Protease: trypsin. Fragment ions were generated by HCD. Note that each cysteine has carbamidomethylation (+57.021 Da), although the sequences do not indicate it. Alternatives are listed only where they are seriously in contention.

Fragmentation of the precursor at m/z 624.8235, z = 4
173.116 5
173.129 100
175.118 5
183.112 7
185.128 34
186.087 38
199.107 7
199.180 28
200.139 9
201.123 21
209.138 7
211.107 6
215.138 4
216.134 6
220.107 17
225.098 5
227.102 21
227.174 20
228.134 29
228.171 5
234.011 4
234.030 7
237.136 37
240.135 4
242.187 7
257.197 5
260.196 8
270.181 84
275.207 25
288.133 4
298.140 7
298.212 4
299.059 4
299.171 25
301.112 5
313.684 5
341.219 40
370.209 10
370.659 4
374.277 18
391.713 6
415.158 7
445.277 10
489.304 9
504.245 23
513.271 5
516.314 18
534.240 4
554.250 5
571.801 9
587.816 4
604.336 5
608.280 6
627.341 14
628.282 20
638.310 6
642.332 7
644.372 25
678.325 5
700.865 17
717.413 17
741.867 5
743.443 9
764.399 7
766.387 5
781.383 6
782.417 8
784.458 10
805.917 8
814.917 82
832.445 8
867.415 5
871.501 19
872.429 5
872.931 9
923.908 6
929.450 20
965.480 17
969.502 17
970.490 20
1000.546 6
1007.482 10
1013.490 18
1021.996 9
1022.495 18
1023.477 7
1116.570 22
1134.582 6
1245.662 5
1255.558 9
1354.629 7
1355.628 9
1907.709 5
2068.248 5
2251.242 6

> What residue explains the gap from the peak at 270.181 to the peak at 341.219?
The match is alanine (A): gap 71.038, residue mass 71.037.

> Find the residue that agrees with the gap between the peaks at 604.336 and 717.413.
The residue mass of leucine or isoleucine (L/I) is 113.084, which matches the gap of 113.077.

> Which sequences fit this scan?
1. (+43.01)-LIAINANDPEASKFHDIDDVKK, firm

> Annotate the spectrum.
270.181 [b2], 814.917 [y14 2+], 341.219 [b3], 275.207 [y2], 299.171 [int(AIN)], 1116.570 [y9], 929.450 [y16 2+], 1022.495 [y18 2+ isotope], 374.277 [y3], 1013.490 [y18-NH3 2+], 969.502 [y8], 717.413 [y6], 370.209 [int(AINA)], 489.304 [y4], 1021.996 [y18 2+], 872.931 [y15 2+ isotope], 805.917 [y14-H2O 2+], 832.445 [y7], 298.140 [int(PEA)], 415.158 [int(NAND)], 764.399 [b14 2+], 242.187 [a2], 872.429 [y15 2+], 766.387 [y13 2+], 257.197 [y2-H2O], 513.271 [int(PEASK)], 301.112 [int(AND)], 604.336 [y5], 298.212 [int(IAI)]

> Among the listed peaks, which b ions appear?
b2, b3 and b14.

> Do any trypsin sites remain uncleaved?
No cut occurred after K13 and K21, so the count is 2.